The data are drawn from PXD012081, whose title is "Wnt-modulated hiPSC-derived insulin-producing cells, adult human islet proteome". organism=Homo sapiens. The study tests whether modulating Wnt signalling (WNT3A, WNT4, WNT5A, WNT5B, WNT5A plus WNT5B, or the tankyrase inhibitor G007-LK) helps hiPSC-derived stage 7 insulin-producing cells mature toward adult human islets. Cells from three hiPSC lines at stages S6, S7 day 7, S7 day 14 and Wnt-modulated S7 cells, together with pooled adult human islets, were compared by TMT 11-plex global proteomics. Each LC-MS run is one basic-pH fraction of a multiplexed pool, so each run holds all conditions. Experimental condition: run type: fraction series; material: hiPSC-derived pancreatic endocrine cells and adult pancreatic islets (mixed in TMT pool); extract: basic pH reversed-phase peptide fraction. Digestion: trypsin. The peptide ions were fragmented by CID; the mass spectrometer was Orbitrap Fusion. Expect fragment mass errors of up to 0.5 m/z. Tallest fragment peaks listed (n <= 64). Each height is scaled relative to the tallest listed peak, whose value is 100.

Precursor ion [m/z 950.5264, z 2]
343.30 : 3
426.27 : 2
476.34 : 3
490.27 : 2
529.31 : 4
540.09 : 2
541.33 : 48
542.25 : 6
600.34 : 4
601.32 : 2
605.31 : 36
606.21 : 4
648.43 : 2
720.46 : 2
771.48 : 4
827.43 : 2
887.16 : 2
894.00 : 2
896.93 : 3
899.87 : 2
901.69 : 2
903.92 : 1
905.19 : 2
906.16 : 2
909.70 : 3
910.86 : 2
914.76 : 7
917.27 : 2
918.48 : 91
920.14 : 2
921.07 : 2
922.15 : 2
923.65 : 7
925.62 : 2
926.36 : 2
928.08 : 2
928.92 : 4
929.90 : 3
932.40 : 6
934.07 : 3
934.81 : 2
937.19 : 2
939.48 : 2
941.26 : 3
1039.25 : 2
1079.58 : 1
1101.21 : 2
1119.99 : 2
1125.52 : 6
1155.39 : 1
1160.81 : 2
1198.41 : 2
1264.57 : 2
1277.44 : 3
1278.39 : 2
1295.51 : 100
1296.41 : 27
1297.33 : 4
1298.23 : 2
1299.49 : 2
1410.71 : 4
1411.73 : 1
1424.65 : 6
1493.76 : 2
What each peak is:
1295.51: y12
1410.71: y13
343.30: b1
605.31: b3
606.21: b3 isotope
1296.41: y12 isotope
1411.73: y13 isotope
Proposed sequence: (+229.16)-LM(+15.99)DPPSNEAVLLSIR, almost certain, 99%
Modifications: a TMT 6/10/11-plex tag on the N-terminus and oxidation on M2 | Precursor error: +2.3 ppm | Explained intensity: 38%